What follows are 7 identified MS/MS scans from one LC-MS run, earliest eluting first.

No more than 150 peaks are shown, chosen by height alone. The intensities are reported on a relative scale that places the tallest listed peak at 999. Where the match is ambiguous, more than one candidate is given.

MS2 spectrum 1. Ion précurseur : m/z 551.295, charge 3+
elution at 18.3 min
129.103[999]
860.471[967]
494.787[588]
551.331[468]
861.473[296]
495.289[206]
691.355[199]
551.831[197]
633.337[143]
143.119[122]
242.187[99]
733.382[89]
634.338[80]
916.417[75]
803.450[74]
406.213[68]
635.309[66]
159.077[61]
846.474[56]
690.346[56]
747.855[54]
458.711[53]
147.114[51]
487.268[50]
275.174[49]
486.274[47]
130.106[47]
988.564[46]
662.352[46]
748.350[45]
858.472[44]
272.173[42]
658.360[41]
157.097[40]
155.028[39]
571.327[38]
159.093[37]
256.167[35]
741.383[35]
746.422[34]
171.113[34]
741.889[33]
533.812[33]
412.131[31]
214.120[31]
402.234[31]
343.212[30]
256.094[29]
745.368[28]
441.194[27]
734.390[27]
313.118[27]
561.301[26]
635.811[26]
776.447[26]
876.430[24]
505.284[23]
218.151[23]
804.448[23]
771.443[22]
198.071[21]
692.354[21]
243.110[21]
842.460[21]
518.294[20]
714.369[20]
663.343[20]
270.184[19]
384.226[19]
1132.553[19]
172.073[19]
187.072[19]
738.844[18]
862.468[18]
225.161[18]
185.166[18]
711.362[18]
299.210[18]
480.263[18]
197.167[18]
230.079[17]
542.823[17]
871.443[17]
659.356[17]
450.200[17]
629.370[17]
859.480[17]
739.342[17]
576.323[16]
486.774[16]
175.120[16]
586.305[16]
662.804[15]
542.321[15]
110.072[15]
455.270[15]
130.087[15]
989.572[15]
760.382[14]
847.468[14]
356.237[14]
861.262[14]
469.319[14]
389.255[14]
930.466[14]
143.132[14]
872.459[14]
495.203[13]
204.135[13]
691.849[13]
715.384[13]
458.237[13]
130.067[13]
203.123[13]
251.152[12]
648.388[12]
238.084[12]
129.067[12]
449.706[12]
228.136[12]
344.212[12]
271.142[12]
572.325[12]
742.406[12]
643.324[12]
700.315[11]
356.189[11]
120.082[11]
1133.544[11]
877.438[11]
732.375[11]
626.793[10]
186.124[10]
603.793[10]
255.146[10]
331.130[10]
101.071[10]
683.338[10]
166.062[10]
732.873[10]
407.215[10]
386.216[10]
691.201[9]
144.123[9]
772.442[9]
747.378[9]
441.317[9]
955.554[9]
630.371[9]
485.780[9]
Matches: {"GIVIHGAQWGDEGKGK": "very likely, 90%"}
Measured neutral mass: 1650.863 Da
Assignments: 101.071 Imm-Q; 110.072 Imm-H; 129.103 y1-18; 130.087 y1-17; 130.106 y1-18 13C; 143.119 a2; 144.123 a2 13C; 147.114 y1; 159.093 Imm-W; 171.113 b2; 186.124 y2-18; 204.135 y2; 242.187 a3; 270.184 b3; 389.255 y4; 518.294 y5; 626.793 y12-17^2; 635.309 y12^2; 635.811 y12^2 13C; 648.388 b7; 683.338 y13-17^2; 690.346 y7; 732.375 y14-18^2; 732.873 y14-18^2 13C; 741.383 y14^2; 741.889 y14^2 13C; 776.447 b8; 876.430 y8; 877.438 y8 13C; 1132.553 y11

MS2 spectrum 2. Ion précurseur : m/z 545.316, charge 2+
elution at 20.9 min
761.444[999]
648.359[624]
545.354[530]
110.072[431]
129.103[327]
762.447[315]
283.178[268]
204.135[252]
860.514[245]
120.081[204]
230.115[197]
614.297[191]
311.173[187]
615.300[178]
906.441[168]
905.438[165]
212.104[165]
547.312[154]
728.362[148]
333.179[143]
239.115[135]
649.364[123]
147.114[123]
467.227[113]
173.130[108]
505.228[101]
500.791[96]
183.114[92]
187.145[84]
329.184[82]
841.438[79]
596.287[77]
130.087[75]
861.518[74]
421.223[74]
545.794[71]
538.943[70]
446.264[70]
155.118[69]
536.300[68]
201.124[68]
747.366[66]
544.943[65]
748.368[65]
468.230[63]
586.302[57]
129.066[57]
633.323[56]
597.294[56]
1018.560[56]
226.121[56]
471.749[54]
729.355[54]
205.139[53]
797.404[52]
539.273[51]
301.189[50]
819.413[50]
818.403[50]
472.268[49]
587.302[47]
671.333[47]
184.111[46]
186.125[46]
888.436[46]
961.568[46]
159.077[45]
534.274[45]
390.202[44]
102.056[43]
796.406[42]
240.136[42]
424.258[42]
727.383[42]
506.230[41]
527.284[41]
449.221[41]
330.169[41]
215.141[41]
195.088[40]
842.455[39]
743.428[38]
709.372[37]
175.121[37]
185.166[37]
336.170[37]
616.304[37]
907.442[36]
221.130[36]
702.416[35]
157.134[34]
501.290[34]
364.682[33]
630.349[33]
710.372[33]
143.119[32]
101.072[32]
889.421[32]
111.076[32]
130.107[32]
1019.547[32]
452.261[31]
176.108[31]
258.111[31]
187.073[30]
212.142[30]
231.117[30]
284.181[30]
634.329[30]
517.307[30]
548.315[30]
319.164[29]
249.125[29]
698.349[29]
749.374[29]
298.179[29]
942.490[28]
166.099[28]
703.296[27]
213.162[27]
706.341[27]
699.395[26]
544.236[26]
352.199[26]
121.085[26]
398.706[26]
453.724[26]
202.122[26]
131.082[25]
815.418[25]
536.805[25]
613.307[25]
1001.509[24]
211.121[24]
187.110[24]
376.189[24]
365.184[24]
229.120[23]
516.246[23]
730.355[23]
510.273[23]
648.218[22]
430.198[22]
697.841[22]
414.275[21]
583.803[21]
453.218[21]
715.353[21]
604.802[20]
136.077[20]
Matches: {"AGTVITTLGEK": "near certain, 98%"}
Measured neutral mass: 1088.617 Da
Assignments: 101.072 a2; 102.056 Imm-E; 129.066 b2; 129.103 y1-18; 130.087 y1-17; 130.107 y1-18 13C; 147.114 y1; 202.122 a3; 212.104 b3-18; 230.115 b3; 231.117 b3 13C; 301.189 a4; 311.173 b4-18; 329.184 b4; 333.179 y3; 424.258 b5-18; 446.264 y4; 500.791 y10-18^2; 501.290 y10-18^2 13C; 547.312 y5; 548.315 y5 13C; 630.349 y6-18; 648.359 y6; 649.364 y6 13C; 743.428 y7-18; 761.444 y7; 762.447 y7 13C; 860.514 y8; 861.518 y8 13C; 961.568 y9
Likely interfering peptide: HTLDFLSANKDADGK/3 at m/z 544.61, with 204.135 y2; 239.115 b2; 319.164 y3; 352.199 b3; 390.202 y4; 467.227 b4; 505.228 y5; 614.297 b5; 633.323 y6; 727.383 b6; 747.366 y7; 818.403 y8; 905.438 y9

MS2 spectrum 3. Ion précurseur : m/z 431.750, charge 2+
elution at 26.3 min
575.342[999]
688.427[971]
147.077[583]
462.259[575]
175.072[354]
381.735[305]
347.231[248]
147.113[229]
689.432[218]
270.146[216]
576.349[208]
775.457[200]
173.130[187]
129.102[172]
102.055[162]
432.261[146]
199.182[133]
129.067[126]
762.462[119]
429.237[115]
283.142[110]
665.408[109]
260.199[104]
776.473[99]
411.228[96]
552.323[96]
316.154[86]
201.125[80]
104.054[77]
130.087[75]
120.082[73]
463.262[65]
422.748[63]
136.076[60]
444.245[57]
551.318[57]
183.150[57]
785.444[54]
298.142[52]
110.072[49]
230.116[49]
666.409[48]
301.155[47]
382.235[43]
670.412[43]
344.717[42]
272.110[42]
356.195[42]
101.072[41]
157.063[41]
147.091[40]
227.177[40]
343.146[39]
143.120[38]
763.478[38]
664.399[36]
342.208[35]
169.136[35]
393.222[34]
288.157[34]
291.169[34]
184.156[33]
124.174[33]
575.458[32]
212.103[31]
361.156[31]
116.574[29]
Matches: {"SSLIDSLK": "near certain, 99%"}
Measured neutral mass: 861.485 Da
Assignments: 129.102 y1-18; 130.087 y1-17; 147.077 a2; 147.113 y1; 157.063 b2-18; 173.130 internal-SL-28; 175.072 b2; 199.182 internal-LI-28; 201.125 internal-SL; 227.177 internal-LI; 260.199 y2; 270.146 b3-18; 288.157 b3; 298.142 internal-IDS-18; 316.154 internal-IDS; 344.717 y6^2; 347.231 y3; 422.748 precursor-18^2; 429.237 internal-SLID; 444.245 y4-18; 462.259 y4; 463.262 y4 13C; 575.342 y5; 576.349 y5 13C; 670.412 y6-18; 688.427 y6; 689.432 y6 13C; 775.457 y7

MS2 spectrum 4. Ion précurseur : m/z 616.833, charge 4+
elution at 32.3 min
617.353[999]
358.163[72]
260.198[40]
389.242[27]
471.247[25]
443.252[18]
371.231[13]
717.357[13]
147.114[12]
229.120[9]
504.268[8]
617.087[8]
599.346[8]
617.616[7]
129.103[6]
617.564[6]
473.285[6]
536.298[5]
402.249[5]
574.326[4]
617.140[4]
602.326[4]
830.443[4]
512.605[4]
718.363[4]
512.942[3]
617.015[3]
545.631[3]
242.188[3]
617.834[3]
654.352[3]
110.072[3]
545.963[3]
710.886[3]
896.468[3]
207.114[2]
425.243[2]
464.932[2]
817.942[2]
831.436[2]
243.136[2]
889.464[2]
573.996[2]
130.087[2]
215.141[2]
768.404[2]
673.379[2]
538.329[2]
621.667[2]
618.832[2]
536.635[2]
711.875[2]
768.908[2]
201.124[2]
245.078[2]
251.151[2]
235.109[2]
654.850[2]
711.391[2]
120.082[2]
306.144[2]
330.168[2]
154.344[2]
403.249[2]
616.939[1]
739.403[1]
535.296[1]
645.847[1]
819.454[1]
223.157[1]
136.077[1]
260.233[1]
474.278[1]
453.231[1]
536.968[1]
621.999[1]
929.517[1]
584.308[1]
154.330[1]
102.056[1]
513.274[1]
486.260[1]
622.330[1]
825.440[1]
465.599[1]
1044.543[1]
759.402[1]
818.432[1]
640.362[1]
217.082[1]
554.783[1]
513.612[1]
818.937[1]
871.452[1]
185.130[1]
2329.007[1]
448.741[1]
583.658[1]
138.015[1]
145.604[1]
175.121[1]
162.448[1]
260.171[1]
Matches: {"HINDRFLPDKAIDVIDEAGAVR": "near certain, 99%"}
Measured neutral mass: 2463.303 Da
Assignments: 102.056 Imm-E; 110.072 Imm-H; 120.082 Imm-F; 175.121 y1; 223.157 a2; 251.151 b2; 402.249 y4; 403.249 y4 13C; 448.741 b7^2; 473.285 y5; 512.605 b13^3; 512.942 b13^3 13C; 513.274 b13^3 13C2; 513.612 b13^3 13C3; 545.631 b14^3; 545.963 b14^3 13C; 554.783 b9^2; 584.308 y6-18; 602.326 y6; 621.667 b16^3; 621.999 b16^3 13C; 622.330 b16^3 13C2; 645.847 b11-17^2; 654.352 b11^2; 654.850 b11^2 13C; 710.886 b12^2; 711.391 b12^2 13C; 717.357 y7; 718.363 y7 13C; 759.402 b13-18^2; 768.404 b13^2; 768.908 b13^2 13C; 817.942 b14^2; 830.443 y8; 896.468 b7; 929.517 y9; 1044.543 y10

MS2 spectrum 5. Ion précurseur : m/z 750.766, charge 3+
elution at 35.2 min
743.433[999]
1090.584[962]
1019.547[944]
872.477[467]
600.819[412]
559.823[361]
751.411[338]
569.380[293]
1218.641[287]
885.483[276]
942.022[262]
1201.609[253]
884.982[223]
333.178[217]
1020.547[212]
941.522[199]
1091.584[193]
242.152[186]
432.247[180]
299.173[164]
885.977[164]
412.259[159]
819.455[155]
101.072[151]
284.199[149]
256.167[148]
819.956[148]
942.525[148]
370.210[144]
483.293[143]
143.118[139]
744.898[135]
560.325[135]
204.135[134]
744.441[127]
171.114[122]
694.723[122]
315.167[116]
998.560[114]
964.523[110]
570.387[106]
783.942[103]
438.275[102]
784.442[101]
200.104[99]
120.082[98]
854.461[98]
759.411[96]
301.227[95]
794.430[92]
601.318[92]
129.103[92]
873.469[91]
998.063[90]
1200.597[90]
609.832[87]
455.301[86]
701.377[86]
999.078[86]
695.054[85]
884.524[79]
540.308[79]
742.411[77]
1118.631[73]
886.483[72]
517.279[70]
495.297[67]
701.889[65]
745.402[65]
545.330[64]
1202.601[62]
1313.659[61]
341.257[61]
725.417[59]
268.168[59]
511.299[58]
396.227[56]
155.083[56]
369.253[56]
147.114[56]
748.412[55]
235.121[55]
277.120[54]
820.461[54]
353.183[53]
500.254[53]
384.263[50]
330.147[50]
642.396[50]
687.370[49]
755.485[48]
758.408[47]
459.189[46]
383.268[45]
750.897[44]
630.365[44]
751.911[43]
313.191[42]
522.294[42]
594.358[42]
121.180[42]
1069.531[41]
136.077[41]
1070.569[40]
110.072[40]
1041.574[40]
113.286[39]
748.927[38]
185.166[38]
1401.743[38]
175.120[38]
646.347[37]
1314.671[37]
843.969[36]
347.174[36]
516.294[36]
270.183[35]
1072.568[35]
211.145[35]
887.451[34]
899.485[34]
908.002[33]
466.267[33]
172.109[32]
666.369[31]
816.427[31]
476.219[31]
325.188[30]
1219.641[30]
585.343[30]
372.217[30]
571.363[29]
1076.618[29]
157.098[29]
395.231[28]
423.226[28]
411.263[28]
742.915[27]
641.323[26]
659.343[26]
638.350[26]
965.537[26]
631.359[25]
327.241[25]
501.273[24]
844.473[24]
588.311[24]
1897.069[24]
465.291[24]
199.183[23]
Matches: {"VGVIIMAATNRPETLDPALLR": "very likely, 90%"}
Measured neutral mass: 2249.276 Da
Assignments: 129.103 a2; 157.098 b2; 175.120 y1; 256.167 b3; 341.257 a4; 369.253 b4; 384.263 y3-17; 455.301 y4-17; 569.380 y5; 570.387 y5 13C; 748.412 y13^2; 783.942 b15^2; 784.442 b15^2 13C; 819.455 y15^2; 819.956 y15^2 13C; 820.461 y15^2 13C2; 884.982 y16^2; 885.483 y16^2 13C; 885.977 y16^2 13C2; 886.483 y16^2 13C3; 941.522 y17^2; 942.022 y17^2 13C; 942.525 y17^2 13C2; 998.063 y18^2; 998.560 y18^2 13C
Likely interfering peptide: LGIQAFEPTLVEGK/2 at m/z 751.42, with 147.114 y1; 171.114 b2; 204.135 y2; 284.199 b3; 333.178 y3; 412.259 b4; 432.247 y4; 483.293 b5; 545.330 y5; 630.365 b6; 743.433 y7; 759.411 b7; 872.477 y8; 1019.547 y9; 1090.584 y10; 1218.641 y11

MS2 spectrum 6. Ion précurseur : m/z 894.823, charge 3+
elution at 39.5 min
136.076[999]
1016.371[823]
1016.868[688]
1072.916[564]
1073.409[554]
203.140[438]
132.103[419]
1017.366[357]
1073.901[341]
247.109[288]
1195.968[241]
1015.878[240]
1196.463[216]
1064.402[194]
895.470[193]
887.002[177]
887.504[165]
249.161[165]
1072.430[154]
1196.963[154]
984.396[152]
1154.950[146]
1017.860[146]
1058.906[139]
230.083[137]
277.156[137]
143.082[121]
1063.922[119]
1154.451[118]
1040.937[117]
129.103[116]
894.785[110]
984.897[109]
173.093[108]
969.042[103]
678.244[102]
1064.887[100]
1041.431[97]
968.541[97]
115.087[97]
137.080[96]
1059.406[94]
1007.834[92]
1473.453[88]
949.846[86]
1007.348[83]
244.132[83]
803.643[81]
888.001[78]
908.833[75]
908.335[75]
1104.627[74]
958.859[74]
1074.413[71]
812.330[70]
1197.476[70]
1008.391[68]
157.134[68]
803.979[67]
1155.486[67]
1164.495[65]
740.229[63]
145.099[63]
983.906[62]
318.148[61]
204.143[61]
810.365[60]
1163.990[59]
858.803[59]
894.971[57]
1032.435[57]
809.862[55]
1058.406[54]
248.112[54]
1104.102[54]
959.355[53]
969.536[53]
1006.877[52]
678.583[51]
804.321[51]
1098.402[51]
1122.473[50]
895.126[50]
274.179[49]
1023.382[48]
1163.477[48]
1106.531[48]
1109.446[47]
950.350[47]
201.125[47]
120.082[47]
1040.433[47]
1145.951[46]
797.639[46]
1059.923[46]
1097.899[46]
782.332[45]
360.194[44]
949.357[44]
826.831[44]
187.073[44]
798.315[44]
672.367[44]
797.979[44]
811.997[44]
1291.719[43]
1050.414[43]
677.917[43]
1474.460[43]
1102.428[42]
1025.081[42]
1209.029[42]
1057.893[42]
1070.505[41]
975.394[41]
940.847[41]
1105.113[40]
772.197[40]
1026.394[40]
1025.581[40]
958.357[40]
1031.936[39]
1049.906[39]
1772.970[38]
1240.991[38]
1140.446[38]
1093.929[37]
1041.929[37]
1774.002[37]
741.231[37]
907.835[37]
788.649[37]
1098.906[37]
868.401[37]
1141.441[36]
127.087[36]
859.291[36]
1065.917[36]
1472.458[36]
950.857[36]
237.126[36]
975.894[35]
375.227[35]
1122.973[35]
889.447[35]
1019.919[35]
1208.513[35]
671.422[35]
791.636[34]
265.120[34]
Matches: {"YLAQGTLYPDVIESVSFKGPSAVIK": "very likely, 90%"}
Measured neutral mass: 2681.447 Da
Assignments: 120.082 Imm-F; 129.103 y1-18; 136.076 Imm-Y; 137.080 Imm-Y 13C; 249.161 a2; 277.156 b2; 671.422 y7; 887.002 y17^2; 887.504 y17^2 13C; 888.001 y17^2 13C2; 968.541 y18^2; 969.042 y18^2 13C; 969.536 y18^2 13C2; 1025.081 y19^2; 1025.581 y19^2 13C; 1104.102 y21^2; 1772.970 y17

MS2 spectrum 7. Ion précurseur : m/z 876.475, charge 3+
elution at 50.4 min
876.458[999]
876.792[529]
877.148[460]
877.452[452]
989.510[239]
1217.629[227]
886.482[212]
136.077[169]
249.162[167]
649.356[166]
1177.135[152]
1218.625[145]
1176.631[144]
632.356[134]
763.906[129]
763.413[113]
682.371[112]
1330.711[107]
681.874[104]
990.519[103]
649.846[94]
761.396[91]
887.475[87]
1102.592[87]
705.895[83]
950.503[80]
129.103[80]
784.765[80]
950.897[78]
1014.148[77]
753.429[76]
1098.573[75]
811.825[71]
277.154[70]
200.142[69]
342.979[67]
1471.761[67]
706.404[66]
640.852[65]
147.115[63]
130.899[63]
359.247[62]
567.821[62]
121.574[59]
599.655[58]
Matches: {"YLPDRQLPDKAIDLIDEAAAMIR": "very likely, 90%"}
Measured neutral mass: 2626.403 Da
Assignments: 136.077 Imm-Y; 200.142 internal-KA; 249.162 a2; 277.154 b2; 632.356 y6; 649.356 b11^2; 705.895 b12^2; 761.396 y7; 763.413 b13^2; 886.482 b7; 989.510 y9; 990.519 y9 13C; 1098.573 b9; 1102.592 y10; 1217.629 y11; 1218.625 y11 13C; 1330.711 y12

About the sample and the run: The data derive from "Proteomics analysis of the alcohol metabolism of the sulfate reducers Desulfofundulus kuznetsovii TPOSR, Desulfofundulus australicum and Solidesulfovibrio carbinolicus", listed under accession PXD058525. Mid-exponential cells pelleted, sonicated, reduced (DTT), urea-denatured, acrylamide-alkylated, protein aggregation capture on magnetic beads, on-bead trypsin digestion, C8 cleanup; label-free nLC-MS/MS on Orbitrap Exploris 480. The sample: material: cells; genotype: wild type; treatment: electron donor: methanol; dose: 20 mM; medium: sulfate basal medium with cobalt and vitamin B12; time: mid-exponential phase. Peptides were produced with trypsin as the protease. Peptides were fragmented with HCD and the spectra were recorded on Orbitrap Exploris 480.